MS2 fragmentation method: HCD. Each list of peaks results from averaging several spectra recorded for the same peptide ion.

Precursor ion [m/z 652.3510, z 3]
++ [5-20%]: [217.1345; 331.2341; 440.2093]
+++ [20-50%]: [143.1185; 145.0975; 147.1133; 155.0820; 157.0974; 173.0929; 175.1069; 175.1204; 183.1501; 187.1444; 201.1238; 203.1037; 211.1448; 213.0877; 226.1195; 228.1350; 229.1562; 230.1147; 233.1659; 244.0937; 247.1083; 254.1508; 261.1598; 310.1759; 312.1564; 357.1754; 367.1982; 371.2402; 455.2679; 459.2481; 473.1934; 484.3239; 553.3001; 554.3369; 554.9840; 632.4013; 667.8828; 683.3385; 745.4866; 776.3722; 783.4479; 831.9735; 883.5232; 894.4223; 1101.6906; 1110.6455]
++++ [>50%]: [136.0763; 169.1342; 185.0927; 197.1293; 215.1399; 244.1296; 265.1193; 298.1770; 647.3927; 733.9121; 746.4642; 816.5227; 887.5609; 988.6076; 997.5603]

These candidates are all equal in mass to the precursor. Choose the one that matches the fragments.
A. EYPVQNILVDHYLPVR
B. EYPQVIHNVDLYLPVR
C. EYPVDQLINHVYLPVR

EYPVDQLINHVYLPVR, option C.

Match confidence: 0.99
Fragment ions:
136.0763	immonium Y
175.1204	y(1)
265.1193	a(2)
312.1564	int. PVD
357.1754	int. DQL
371.2402	y(3)
440.2093	int. PVDQ
484.3239	y(4)
553.3001	int. PVDQL
554.9840	y(14)^3+
647.3927	y(5)
667.8828	y(11)-NH3^2+
733.9121	y(12)^2+
746.4642	y(6)
783.4479	y(13)^2+
831.9735	y(14)^2+
883.5232	y(7)
997.5603	y(8)
1110.6455	y(9)